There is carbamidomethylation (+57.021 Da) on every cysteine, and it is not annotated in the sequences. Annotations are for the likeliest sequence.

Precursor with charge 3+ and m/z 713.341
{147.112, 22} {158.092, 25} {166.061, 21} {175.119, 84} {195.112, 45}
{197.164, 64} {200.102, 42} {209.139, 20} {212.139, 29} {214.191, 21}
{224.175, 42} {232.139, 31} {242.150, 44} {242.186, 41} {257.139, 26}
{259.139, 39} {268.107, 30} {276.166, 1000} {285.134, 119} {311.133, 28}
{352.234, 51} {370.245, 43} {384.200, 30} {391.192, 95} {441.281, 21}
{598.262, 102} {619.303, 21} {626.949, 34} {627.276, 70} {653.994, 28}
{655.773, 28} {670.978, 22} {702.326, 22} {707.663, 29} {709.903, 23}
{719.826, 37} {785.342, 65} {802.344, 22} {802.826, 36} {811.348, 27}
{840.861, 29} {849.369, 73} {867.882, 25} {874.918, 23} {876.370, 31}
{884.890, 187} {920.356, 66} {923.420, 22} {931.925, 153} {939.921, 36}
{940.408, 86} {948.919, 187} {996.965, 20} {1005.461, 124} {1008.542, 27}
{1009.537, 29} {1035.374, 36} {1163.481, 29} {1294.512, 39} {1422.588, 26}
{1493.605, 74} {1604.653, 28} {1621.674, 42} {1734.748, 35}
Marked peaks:
m/z 175.119: y1
m/z 276.166: y2
m/z 391.192: y3
m/z 619.303: y5
m/z 598.262: y9 2+
m/z 655.773: y10 2+
m/z 719.826: y11 2+
m/z 785.342: y12 2+
m/z 849.369: y13 2+
m/z 884.890: y14 2+
m/z 948.919: y15 2+
m/z 1005.461: y16 2+
m/z 242.186: b2
m/z 370.245: b3
m/z 441.281: b4
m/z 931.925: b15 2+
m/z 158.092: y1-NH3
m/z 259.139: y2-NH3
m/z 840.861: y13-NH3 2+
m/z 876.370: y14-NH3 2+
m/z 939.921: y15-H2O 2+
m/z 940.408: y15-NH3 2+
m/z 224.175: b2-H2O
m/z 352.234: b3-H2O
m/z 212.139: b4-H2O 2+
m/z 923.420: b15-NH3 2+
m/z 214.191: a2
m/z 707.663: prec-NH3 3+
m/z 200.102: internal QA
m/z 242.150: internal LQ
Best candidate: KLQAQMKDCMRELDDTR
Posterior probability: 0.99
Alternative assignments: -
PTMs: only the fixed ones
Stretches of unproven order: C9-E12, L13-D14

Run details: The analysed material came from Homo sapiens. Sample details: clinical group: rheumatoid arthritis; material: CD14+ monocytes; method: LC-MS/MS Q Exactive. Digestion: trypsin. Fragmentation was done with HCD.